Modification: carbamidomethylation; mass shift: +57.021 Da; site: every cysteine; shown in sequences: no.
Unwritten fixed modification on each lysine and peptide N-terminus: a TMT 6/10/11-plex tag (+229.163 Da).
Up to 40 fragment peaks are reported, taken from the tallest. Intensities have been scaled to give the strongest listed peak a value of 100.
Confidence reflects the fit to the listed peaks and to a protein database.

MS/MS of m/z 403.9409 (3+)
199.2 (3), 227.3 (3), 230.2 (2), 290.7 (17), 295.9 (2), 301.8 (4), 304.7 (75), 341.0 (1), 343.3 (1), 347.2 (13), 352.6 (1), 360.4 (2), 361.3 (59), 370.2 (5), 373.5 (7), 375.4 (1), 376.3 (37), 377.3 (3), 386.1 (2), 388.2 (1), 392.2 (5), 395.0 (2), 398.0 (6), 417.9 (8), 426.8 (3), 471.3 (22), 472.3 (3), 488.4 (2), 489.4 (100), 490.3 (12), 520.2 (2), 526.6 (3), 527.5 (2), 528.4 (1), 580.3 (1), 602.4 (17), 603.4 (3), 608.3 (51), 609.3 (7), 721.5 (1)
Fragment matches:
- y2, 489.4
- b4^2+, 304.7
- b5^2+, 361.3
- b4, 608.3
- y1, 376.3
- b3, 471.3
- y3, 602.4
- y2 isotope, 490.3
- b4 isotope, 609.3
- y4^2+, 370.2
- y3^2+, 301.8
- b3 isotope, 472.3
- y1 isotope, 377.3
- y3 isotope, 603.4
- y5^2+, 426.8
- b5, 721.5
Shortlist:
1. AGIHIIK [99%]
Modified residues: only the fixed ones
Theoretical neutral mass: 1208.8011 Da
Error: -0.2 ppm
Matched intensity: 82%
Protein match: E3 ubiquitin-protein ligase SHPRH (SHPRH, Q149N8)
Protein positions: 1031-1037
Protein's organism: Homo sapiens
Measured neutral mass: 1208.801 Da
Cleavage: one end was not made by the enzyme
Stretches of unproven order: A1-G2

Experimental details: Material from Homo sapiens was analysed. Experimental condition: run type: fraction series; strain: Jurkat; material: cells; health: T-cell acute lymphoblastic leukemia cell line; time: 4 hours; tmt channels: vehicle (DMSO) x3, ALV1 1 µM, ALV2 1 µM; fraction: 4. The peptides result from digestion with trypsin. Which instrument and fragmentation? Orbitrap Fusion Lumos and CID. Fragment masses are of low resolution, good to about 0.5 m/z.